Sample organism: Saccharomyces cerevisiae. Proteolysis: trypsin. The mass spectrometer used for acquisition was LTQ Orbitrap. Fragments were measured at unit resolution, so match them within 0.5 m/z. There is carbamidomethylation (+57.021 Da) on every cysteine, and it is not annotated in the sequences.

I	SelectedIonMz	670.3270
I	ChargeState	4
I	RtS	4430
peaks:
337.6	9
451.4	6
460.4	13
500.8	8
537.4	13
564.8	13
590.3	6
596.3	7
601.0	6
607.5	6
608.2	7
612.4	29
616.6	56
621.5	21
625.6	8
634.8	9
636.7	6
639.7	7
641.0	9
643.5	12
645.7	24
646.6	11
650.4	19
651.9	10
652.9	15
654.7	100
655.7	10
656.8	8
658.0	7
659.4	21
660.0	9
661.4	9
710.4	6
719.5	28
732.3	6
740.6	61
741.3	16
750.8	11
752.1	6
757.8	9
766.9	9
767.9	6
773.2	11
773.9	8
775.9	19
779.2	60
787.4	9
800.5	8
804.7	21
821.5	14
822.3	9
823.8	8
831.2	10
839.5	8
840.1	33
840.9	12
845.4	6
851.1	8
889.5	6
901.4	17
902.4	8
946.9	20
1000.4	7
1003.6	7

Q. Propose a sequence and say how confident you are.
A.
  TDKDGRPVYFEELGAVNLHEM(ox)NK [98%]

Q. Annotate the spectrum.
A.
y_7++: 451.4
b_4+: 460.4
y_8++ or y_13+++: 500.8
y_4+: 537.4
y_11++: 621.5
b_11++: 654.7
b_12++: 719.5
y_19+++: 740.6
y_13++: 750.8
b_13++: 775.9
y_20+++: 779.2
y_6+: 787.4
b_14++: 804.7
b_15-H2O++: 831.2
b_15++: 840.1
b_16++: 889.5
y_7+: 901.4
y_7+ isotope: 902.4
y_8+: 1000.4

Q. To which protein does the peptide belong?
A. SEC14 cytosolic factor (SEC14, P24280), residues 114 to 136.

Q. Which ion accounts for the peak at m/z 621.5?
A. That's y_11++ at m/z 621.5, in other words the last 11 residues (LGAVNLHEMNK), charge 2+.

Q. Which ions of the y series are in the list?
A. y4, y6, y7, y8, y11, y13, y19 and y20.

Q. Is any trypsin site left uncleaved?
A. Missed cleavage count: 1; located after K3.